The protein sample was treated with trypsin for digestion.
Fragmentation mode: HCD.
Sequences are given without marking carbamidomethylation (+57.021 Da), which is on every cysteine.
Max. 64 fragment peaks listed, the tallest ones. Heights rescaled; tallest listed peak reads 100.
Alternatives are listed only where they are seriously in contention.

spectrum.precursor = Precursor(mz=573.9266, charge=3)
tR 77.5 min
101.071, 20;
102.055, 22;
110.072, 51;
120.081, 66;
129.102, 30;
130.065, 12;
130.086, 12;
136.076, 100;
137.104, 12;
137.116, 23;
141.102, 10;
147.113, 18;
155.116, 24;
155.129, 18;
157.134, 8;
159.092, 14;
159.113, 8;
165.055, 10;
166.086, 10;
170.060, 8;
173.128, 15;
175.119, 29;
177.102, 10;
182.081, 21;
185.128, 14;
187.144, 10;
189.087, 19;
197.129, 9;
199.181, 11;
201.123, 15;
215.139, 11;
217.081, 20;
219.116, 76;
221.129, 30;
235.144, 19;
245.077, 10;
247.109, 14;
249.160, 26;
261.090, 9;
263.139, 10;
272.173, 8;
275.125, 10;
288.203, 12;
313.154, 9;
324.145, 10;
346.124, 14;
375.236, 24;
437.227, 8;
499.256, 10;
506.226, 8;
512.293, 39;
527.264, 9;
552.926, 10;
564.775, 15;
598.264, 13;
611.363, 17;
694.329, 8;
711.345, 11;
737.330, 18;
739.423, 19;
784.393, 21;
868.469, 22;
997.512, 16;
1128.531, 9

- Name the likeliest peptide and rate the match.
  M(ox)VSEEMEEQVHSIR
Probability: 0.99

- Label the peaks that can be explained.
  a2 219.116; immonium H 110.072; y4 512.293; y1 175.119; y3 375.236; y7 868.469; immonium E 102.055; immonium Q 101.071; y6 739.423; y12(2+) 737.330; y5 611.363; y8 997.512; y9(2+) 564.775; SEE internal 346.124; b2 247.109; y2 288.203; y8(2+) 499.256; y9 1128.531

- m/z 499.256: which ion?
  The ion at m/z 499.256 is y8(2+), corresponding to the last 8 residues (EEQVHSIR), charge 2+.

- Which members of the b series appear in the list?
  b2.

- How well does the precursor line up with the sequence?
  Theory gives m/z 573.9274; the error is then -1.4 ppm.

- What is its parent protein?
  Kinesin-like protein KIF2C (KIF2C, Q99661), residues 164 to 177.